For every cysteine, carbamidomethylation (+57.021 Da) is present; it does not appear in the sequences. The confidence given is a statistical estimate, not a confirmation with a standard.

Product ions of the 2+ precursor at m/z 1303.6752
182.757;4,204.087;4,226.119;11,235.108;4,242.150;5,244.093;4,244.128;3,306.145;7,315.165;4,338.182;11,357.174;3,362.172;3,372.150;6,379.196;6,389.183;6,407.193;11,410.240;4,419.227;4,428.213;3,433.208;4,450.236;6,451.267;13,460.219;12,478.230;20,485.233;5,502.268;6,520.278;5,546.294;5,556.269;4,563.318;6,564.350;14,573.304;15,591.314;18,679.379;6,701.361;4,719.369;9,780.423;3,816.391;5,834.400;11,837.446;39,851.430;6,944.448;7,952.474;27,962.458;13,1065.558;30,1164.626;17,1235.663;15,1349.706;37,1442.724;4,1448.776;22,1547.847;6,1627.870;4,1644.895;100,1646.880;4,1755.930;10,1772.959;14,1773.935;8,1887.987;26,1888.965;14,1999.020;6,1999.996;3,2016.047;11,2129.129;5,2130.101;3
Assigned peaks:
ion	m/z
y2 +YR	338.182
y3 +L	451.267
y4 +I	564.350
y5 +D	679.379
y6 +T	780.423
y7 +G	837.446
y8 +D	952.474
y9 +I	1065.558
y10 +V	1164.626
y11 +A	1235.663
y12 +N	1349.706
y13 +V	1448.776
y14 +V	1547.847
y15 +P	1644.895
y16 +Q	1772.959
y17 +D	1887.987
y18 +Q	2016.047
y19 +L	2129.129
b3 +ATA	244.128
b4 +Y	407.193
b5 +A	478.230
b6 +L	591.314
b7 +Q	719.369
b8 +D	834.400
b9 +Q	962.458
b14	1442.724
y15-NH3	1627.870
y16-NH3	1755.930
y18-NH3	1999.020
b3-H2O	226.119
b4-H2O	389.183
b5-H2O	460.219
b6-H2O	573.304
b7-H2O	701.361
b8-H2O	816.391
b9-H2O	944.448
a4	379.196
a5	450.236
a6	563.318
internal AY	235.108
internal LQ	242.150
internal QD	244.093
internal AYA	306.145
internal LQD	357.174
internal QDQ	372.150
internal PVVN	410.240
internal AYAL	419.227
internal ALQD	428.213
internal LQDQ	485.233
Sequence: ATAYALQDQPVVNAVIDGTDILYR, probability 0.99
Modifications: none
Elemental formula: C116H184N30O38
Calculated mass: 2605.3388 Da
Explained intensity: 89%
From protein: Dihydrolipoyllysine-residue succinyltransferase component of 2-oxoglutarate dehydrogenase complex, mitochondrial (PSYICH_LOCUS15619, A0A9P0DBL7)
Residues the ladder does not order: A1-A3, Y23-R24

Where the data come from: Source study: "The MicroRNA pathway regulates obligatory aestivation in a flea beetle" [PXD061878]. The analysed material came from Psylliodes chrysocephalus. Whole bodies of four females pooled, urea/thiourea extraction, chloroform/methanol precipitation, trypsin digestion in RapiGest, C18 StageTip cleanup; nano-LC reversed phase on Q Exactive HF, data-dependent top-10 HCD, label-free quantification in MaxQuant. Digested with trypsin. The technique used to fragment the peptides was HCD.